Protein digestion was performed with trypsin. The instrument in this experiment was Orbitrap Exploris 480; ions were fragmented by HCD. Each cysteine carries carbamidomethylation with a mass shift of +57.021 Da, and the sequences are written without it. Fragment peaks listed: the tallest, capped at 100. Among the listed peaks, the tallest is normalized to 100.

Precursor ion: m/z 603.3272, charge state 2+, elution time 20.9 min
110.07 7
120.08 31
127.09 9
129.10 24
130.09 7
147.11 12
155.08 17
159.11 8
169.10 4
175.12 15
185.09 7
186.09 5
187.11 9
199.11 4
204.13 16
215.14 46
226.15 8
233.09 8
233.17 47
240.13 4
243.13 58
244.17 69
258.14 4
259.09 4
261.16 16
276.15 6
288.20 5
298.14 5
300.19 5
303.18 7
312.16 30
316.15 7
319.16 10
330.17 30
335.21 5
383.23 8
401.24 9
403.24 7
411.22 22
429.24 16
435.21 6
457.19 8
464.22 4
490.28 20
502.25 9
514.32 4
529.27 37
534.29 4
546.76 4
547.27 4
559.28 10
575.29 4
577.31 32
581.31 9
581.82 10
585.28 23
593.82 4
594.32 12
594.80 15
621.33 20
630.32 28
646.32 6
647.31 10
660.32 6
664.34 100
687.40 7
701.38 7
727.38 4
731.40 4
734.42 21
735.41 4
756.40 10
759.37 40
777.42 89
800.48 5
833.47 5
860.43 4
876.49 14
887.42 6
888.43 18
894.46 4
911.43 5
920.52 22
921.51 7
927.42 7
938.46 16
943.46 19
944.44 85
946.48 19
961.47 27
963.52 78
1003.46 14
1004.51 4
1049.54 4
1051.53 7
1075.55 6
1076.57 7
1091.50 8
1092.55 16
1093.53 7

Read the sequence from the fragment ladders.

The 2+ precursor ion, m/z 603.3272, has neutral mass 1204.640 Da.

y series, C-terminal end first, starting from the mass of water plus a proton (19.018):
y1 175.12: +156.10 = R
y3 403.24: +228.12 = a gap consistent with D + L/I, or E + V
y4 490.28: +87.04 = S
y5 577.31: +87.03 = S
y6 664.34: +87.03 = S
y7 777.42: +113.08 = L/I
y8 876.49: +99.07 = V
y9 963.52: +87.03 = S
y10 1092.55: +129.03 = E
Last y ion to whole peptide (MH+): 113.10 = L/I

The b ladder begins at 1.007 (a proton) and is read from the N-terminus:
b2 243.13: +242.12 = a gap consistent with E + L/I, or K + N
b3 330.17: +87.04 = S
b4 429.24: +99.07 = V
b(n) 860.43: +431.19 = a gap, not read here
Mass difference, last b ion to MH+ minus H2O: 327.21 = a gap, not read here

Given the precursor mass, the b ion at 860.43 and the y ion at 403.24 break bonds that are 57.02 apart: G
Given the precursor mass, the b ion at 860.43 and the y ion at 175.12 break bonds that are 171.10 apart: K(+43.01)

The spectrum is assigned to IESVLSSSGK[Carbamyl]R, calculated mass 1204.641 Da. The steps do not tell L from I, so the letters chosen there are not shown by the ladders.

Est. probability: 90%
Identified fragments: y1+ 175.12, a2+ 215.14, b2+ 243.13, int. SVL 300.19, b3-H2O+ 312.16, b3+ 330.17, a4+ 401.24, y3+ 403.24, b4-H2O+ 411.22, b4+ 429.24, y4+ 490.28, y5+ 577.31, precursor-H2O++ 594.32, y6-H2O+ 646.32, y6-NH3+ 647.31, y6+ 664.34, y7+ 777.42, b9+ 860.43, y8+ 876.49, y9-NH3+ 946.48, y9+ 963.52, y10-NH3+ 1075.55, y10+ 1092.55